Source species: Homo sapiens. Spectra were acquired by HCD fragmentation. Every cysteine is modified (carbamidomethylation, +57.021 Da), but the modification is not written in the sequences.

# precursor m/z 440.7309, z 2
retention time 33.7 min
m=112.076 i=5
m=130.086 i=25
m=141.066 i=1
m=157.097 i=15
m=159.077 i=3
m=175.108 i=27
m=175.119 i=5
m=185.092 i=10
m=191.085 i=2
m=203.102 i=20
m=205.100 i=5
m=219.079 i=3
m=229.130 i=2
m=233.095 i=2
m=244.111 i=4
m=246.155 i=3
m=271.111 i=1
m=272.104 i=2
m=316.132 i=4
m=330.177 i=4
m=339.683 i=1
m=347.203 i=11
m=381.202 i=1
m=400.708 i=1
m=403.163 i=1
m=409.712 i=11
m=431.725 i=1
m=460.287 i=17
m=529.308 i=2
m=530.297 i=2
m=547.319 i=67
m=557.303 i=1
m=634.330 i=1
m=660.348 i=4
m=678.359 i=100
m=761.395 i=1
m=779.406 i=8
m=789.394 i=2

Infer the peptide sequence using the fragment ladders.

The precursor has m/z 440.7309 and charge 2+, which gives a neutral mass of 879.447 Da.

y-ion series, C-terminus onward, starting at 19.018 (water plus a proton):
y1 175.119: +156.101 = R
y2 246.155: +71.036 = A
y3 347.203: +101.048 = T
y4 460.287: +113.084 = L/I
y5 547.319: +87.032 = S
y6 678.359: +131.040 = M
y7 779.406: +101.047 = T
MH+ exceeds the last y ion by 101.05, corresponding to T

Matched to TTMSLTAR, 879.448 Da calc. Note that the steps do not separate L from I.

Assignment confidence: 99%
Marked peaks:
175.108  a2
175.119  y1
185.092  b2-H2O
191.085  MS-CO internal
203.102  b2
205.100  TM-CO internal
219.079  MS internal
229.130  y2-NH3
233.095  TM internal
246.155  y2
316.132  b3-H2O
330.177  y3-NH3
339.683  y6^2
347.203  y3
381.202  y7-H2O^2
403.163  b4-H2O
431.725  precursor-H2O^2
460.287  y4
529.308  y5-H2O
530.297  y5-NH3
547.319  y5
660.348  y6-H2O
678.359  y6
761.395  y7-H2O
779.406  y7